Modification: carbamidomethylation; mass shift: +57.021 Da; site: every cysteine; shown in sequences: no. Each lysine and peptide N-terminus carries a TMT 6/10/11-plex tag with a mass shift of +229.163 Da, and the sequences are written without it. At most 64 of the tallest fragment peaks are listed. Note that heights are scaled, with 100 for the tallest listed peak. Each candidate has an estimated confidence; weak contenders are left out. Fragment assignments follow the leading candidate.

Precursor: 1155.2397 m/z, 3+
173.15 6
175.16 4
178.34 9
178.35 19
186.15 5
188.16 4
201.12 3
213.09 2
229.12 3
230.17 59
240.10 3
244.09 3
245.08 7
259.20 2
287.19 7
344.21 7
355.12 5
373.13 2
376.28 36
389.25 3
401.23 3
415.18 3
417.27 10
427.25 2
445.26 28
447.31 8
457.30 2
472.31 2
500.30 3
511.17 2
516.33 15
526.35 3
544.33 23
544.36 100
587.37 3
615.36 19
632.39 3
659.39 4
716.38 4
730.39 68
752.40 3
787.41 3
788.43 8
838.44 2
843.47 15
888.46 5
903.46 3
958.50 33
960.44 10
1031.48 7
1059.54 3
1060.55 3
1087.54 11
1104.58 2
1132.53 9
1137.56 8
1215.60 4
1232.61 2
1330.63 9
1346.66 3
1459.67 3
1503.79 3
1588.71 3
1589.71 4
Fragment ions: y(3) (544.36), b(6) (730.39), whole tag (230.17), y(1) (376.28), b(8) (958.50), b(3) (445.26), b(4) (544.33), b(5) (615.36), a(4) (516.33), b(7) (843.47), b(9) (1087.54), a(3) (417.27), b(11) (1330.63), y(5) (788.43), y(2) (447.31), b(2) (344.21), b(1) (287.19), int(DE) (245.08), int(DEQ-H2O) (355.12), b(10) (1215.60), y(4) (659.39), b(13) M+1 (1589.71), b(12) (1459.67), y(10) (1503.79), y(10) 2+ (752.40), y(3)-H2O (526.35), int(QD) (244.09), int(ADLD) (415.18), int(DL) (229.12), int(TV) (201.12), a(5) (587.37), a(9) M+1 (1060.55), a(9) (1059.54), b(13) (1588.71), y(6) (903.46), int(DP) (213.09), int(DEQ) (373.13), b(3)-H2O (427.25), a(1) (259.20), y(12) 2+ (838.44), int(GGK) (472.31)
Rank 1: GGTVADLDEQDEETVTAGGKEDEDPAK
Conf.: 0.99
Elemental formula: C136[13C]12H238N33[15N]3O58
Monoisotopic mass: 3462.7094 Da
Precursor error: -3.5 ppm
Bond coverage: 21 of 26
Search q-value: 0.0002
Source protein: SWI/SNF complex subunit SMARCC1 (SMARCC1, Q92922)
Location: 402-428
Species: Homo sapiens
Precursor neutral mass: 3462.697 Da

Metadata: Species listed for the study: Homo sapiens and Mus musculus. Experimental condition: material: patient-derived xenograft tumor; clinical group: ER-positive breast cancer; fraction: 04. Digestion was done with trypsin. The instrument in this experiment was LTQ Orbitrap; ions were fragmented by HCD.